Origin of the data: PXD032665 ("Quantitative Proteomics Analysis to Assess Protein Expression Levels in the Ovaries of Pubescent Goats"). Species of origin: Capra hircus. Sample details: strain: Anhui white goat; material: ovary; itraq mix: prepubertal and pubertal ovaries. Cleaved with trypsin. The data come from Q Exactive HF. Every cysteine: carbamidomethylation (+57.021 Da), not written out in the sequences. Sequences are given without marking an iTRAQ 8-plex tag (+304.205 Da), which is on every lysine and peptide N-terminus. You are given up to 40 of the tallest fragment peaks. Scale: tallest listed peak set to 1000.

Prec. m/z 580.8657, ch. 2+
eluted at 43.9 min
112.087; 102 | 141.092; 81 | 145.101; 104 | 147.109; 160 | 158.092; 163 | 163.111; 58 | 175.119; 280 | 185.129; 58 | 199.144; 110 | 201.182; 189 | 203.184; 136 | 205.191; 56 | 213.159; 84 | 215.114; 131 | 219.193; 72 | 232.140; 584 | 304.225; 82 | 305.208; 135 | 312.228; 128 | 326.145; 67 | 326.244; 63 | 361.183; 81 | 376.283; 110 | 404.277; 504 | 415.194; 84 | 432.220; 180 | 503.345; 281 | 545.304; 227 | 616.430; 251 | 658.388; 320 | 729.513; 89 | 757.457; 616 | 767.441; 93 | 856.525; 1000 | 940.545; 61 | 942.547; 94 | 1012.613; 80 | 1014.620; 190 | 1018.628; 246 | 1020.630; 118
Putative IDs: {"VVLLAEGR": "95%"}
Chemical formula: C45[13C]7H93N14[15N]O14
Error: -5.4 ppm
Share of listed intensity explained: 56%
Backbone bonds with an ion: 7 of 7
Measured neutral mass: 1159.717 Da
Order taken from the database: none
Fragment assignments:
757.46 → y7
232.14 → y2
404.28 → b1
658.39 → y6
503.35 → b2
175.12 → y1
616.43 → b3
545.30 → y5
432.22 → y4
158.09 → y1-NH3
215.11 → y2-NH3
376.28 → a1
112.09 → immonium R-NH3
729.51 → b4
415.19 → y4-NH3
213.16 → int(VL)
361.18 → y3
326.24 → int(VLL)
185.13 → int(LA)